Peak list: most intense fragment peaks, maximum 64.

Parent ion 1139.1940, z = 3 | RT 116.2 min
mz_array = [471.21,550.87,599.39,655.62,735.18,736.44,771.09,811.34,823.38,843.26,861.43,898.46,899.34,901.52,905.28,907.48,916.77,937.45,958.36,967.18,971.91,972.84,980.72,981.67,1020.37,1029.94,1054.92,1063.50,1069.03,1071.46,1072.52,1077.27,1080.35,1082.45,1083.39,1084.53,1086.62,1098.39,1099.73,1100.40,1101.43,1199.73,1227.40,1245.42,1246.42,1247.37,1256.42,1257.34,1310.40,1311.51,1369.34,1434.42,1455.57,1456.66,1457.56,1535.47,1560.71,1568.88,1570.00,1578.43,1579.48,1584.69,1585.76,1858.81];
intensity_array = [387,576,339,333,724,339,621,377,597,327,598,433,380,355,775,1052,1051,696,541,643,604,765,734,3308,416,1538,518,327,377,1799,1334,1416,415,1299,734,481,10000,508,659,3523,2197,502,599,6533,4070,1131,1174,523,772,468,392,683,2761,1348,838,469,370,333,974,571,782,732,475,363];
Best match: FHVHDVTTYPITFSWEPIPENPEEDSSLE (fairly high, 90%)
Chemical formula: C156H219N35O52; Mass error: +1.0 ppm; Intensity explained: 50%; Backbone bonds with an ion: 10 of 28; Organism: Schizosaccharomyces pombe; Observed mass: 3414.560 Da; Order not fixed by the main ion series: F1-V6, I11-S14, P19-N21, P22-E29
Fragment annotation: 905.28 y8 | 1245.42 y11 | 1455.57 y13 | 1584.69 y14 | 735.18 b6 | 937.45 b8 | 1100.40 b9 | 550.87 b9^2 | 599.39 b10^2 | 823.38 b14^2 | 916.77 b15^2 | 1029.94 b17^2 | 1256.42 b21^2 | 1227.40 y11-18 | 1082.45 b9-18 | 907.48 b15-18^2 | 971.91 b16-18^2 | 1020.37 b17-18^2 | 1077.27 b18-18^2 | 1083.39 b9-18 13C | 1101.43 b9 13C | 1246.42 y11 13C | 1456.66 y13 13C | 1585.76 y14 13C

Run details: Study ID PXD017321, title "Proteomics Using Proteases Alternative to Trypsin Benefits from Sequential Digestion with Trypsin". The sample was obtained from Schizosaccharomyces pombe OY26. Experimental condition: strain: oy26; material: whole cell lysate; extract: in-gel digest with GluC. Digestion: Glu-C. Instrument: LTQ Orbitrap Elite; fragmentation: CID. Expect fragment mass errors of up to 0.5 m/z.